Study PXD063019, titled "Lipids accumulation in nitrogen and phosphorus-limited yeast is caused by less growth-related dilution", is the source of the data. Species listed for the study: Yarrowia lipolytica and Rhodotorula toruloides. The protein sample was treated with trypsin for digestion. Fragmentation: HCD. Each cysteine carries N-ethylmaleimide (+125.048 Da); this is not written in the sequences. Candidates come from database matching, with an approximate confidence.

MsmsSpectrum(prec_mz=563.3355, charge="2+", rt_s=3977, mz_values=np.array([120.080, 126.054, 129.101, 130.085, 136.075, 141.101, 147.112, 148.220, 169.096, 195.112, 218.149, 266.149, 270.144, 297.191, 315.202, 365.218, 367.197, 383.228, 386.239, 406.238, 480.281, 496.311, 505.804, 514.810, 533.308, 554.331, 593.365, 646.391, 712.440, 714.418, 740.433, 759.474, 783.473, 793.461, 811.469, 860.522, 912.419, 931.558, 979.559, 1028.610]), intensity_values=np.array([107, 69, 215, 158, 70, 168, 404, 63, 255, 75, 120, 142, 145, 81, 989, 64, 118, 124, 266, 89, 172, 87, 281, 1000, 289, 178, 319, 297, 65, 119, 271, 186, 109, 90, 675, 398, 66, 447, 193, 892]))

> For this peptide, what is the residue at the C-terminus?
It is lysine (K).

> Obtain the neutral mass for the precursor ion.
That works out to 1124.656 Da: (m/z − 1.00728) × 2.

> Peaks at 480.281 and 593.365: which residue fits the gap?
Peak-to-peak difference 113.084; matches leucine or isoleucine (L/I), residue mass 113.084.

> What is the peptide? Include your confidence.
PPATLIFAPAK
P(correct): 0.99

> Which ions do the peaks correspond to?
147.112 y1 | 218.149 y2 | 315.202 y3 | 386.239 y4 | 533.308 y5 | 646.391 y6 | 759.474 y7 | 860.522 y8 | 931.558 y9 | 1028.610 y10 | 514.810 y10++ | 195.112 b2 | 266.149 b3 | 367.197 b4 | 480.281 b5 | 593.365 b6 | 740.433 b7 | 811.469 b8 | 979.559 b10 | 129.101 y1-H2O | 130.085 y1-NH3 | 297.191 y3-H2O | 505.804 y10-H2O++ | 793.461 b8-H2O | 712.440 a7 | 783.473 a8 | 554.331 precursor-H2O++ | 141.101 internal-PA-CO | 169.096 internal-PA | 270.144 internal-PAT | 383.228 internal-PATL | 496.311 internal-PATLI | 120.080 imm(F)

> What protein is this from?
Proteophosphoglycan 5 (Rt10032_c08g3617, A0A511KGV3, Rhodotorula toruloides), residues 311 to 321 (other genes whose proteins hold it: 1).

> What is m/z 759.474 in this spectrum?
The peak at m/z 759.474 belongs to y7, i.e. the last 7 residues (LIFAPAK), charge 1+.

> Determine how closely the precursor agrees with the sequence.
Calculated m/z 563.3370 implies an error of -2.6 ppm.

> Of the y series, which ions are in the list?
y1, y2, y3, y4, y5, y6, y7, y8, y9 and y10.